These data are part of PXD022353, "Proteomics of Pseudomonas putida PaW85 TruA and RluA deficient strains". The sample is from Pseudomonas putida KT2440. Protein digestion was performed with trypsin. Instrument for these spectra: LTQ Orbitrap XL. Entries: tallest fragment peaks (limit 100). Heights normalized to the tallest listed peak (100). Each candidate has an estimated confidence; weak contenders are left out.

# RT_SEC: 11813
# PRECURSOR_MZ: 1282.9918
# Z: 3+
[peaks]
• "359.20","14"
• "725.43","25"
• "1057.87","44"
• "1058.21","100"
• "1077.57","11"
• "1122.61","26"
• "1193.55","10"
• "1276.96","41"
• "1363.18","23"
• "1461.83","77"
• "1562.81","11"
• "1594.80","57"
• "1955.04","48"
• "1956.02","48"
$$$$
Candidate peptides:
#1 HGNKGVVSVIMPVEDMPHDANGTPVDVVLNPLGVPSR (toss-up)
Neutral mass: 3845.954 Da
Annotation: y3 359.20, y7 725.43, y21 2+ 1077.57, b11 1122.61, y26 2+ 1363.18, y14 1461.83, b15 1562.81